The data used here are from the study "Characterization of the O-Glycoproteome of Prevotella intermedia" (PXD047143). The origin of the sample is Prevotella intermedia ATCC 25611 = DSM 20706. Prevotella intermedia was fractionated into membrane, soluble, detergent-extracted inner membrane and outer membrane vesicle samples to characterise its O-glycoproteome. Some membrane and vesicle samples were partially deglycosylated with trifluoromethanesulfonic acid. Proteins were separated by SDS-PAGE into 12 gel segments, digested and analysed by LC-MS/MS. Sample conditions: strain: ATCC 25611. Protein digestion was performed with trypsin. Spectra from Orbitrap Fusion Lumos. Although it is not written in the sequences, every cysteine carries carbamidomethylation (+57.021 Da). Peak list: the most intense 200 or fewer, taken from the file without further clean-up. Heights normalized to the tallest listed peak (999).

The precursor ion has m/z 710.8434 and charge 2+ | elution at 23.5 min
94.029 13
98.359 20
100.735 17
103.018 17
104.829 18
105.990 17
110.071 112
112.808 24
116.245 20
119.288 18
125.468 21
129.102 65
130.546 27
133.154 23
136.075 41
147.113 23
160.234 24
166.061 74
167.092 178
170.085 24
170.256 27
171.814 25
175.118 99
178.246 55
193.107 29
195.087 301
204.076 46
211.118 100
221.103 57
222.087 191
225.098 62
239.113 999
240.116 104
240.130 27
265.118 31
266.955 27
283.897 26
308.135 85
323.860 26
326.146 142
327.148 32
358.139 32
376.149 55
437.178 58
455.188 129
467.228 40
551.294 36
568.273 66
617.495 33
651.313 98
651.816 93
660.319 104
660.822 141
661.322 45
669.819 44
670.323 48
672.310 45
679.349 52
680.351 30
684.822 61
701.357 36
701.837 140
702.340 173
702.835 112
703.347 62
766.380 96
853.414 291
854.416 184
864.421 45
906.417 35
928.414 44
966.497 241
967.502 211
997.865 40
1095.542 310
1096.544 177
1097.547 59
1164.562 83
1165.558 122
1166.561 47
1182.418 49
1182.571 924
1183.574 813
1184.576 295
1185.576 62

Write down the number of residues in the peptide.
Residue count: 12.

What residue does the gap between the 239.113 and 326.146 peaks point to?
Delta = 87.033; match: serine (S) (residue mass 87.032).

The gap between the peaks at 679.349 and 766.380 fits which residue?
The observed gap, 87.031, agrees with the residue mass of serine (S), 87.032.

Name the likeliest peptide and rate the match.
THSELSSQYNVR
Confidence: very strong, 99%
Lower-ranked matches: none

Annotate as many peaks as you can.
b2 239.113; y10 1182.571; y10 M+1 1183.574; y9 1095.542; y10 M+2 1184.576; y7 853.414; y8 966.497; y8 M+1 967.502; y7 M+1 854.416; y9 M+1 1096.544; parent-H2O²⁺ M+1 702.340; b3 326.146; y11²⁺ M+1 660.822; parent-H2O²⁺ 701.837; b4 455.188; imm. H 110.071; parent-H2O²⁺ M+2 702.835; y11²⁺ 660.319; b2 M+1 240.116; a2 211.118; y1 175.118; y11-H2O²⁺ 651.313; y6 766.380; y11-H2O²⁺ M+1 651.816; b3-H2O 308.135; y10-H2O 1164.562; b5 568.273; y10 M+3 1185.576; int HS 225.098; y9 M+2 1097.547; b4-H2O 437.178; b2-H2O 221.103; y5 679.349; y11²⁺ M+2 661.322; imm. Y 136.075; int HSEL 467.228; y4 551.294; b3 M+1 327.148; y5 M+1 680.351

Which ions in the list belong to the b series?
b2, b3, b4 and b5.

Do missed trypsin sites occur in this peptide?
Missed sites: 0.

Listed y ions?
y1, y4, y5, y6, y7, y8, y9, y10 and y11.

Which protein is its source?
TonB-dependent receptor (CTM46_10115, A0A2D3LMQ5), residues 154 to 165; number of other genes with the same peptide: 10.